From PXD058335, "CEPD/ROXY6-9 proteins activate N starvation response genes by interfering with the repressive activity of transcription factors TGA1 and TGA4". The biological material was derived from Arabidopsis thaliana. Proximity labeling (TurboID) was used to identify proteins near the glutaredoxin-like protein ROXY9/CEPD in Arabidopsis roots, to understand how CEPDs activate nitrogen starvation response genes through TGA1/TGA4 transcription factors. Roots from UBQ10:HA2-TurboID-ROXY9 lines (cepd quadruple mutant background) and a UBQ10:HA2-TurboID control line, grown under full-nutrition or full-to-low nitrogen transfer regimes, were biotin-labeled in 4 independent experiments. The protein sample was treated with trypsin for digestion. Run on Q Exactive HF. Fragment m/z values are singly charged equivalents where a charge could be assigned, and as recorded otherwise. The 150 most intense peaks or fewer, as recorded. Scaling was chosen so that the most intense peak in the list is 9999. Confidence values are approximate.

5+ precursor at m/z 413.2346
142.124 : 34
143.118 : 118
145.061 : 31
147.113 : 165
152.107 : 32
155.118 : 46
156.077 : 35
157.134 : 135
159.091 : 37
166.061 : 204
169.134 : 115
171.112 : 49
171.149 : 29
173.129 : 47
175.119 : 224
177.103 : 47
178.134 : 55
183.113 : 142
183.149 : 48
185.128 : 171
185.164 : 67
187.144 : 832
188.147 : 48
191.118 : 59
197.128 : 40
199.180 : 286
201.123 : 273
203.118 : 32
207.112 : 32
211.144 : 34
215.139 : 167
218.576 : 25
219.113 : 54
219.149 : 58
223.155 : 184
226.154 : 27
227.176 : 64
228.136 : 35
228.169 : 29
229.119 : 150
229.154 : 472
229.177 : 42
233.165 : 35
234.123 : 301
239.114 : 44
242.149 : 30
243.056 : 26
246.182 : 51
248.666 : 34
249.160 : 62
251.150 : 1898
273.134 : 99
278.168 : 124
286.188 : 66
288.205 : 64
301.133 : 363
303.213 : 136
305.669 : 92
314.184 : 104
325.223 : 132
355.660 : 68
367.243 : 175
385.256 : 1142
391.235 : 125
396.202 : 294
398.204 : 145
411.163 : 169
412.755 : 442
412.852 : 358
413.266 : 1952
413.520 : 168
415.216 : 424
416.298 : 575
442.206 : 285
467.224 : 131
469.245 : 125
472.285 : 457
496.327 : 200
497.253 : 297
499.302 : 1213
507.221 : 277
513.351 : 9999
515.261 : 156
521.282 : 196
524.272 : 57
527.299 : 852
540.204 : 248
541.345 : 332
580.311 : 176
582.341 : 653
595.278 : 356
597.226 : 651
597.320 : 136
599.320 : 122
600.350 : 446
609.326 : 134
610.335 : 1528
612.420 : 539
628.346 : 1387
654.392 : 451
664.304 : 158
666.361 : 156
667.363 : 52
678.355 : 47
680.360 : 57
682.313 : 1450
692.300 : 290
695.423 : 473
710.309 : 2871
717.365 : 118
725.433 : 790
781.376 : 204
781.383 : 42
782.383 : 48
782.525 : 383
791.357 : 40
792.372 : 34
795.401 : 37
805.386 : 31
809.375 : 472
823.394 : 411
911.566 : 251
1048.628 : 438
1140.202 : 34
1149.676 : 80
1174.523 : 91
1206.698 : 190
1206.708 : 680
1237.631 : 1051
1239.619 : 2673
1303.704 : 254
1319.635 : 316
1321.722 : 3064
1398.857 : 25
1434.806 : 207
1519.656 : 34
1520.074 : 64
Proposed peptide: LHYLTIDGTHEGLVPLRK [99%]
Elemental formula: C94H152N26O26 | Precursor mass error: -0.2 ppm | Bond coverage: 14 of 17
Annotation:
mz,ion
513.351,y4
1321.722,y12
251.150,b2
610.335,b5-H2O
628.346,b5
499.302,a4
527.299,b4
187.144,internal-LT-CO
416.298,y3
612.420,y5
600.350,a5
1048.628,y9
782.525,y7
1319.635,b12-H2O
396.202,b3-H2O
201.123,internal-ID-CO
1303.704,y12-H2O
911.566,y8
1434.806,y13
496.327,y4-NH3
1206.698,y11
223.155,a2
367.243,internal-PLR
411.163,internal-DGTH
215.139,internal-LT
147.113,y1
515.261,internal-HYLT
229.119,internal-ID
303.213,y2
143.118,internal-GL-CO
169.134,internal-VP-CO
305.669,b5-H2O++
1149.676,y10
286.188,y2-NH3
171.112,internal-GL
183.149,internal-PL-CO
188.147,internal-LT-CO isotope
239.114,internal-TH
197.128,internal-VP
211.144,internal-PL
248.666,y4-NH3++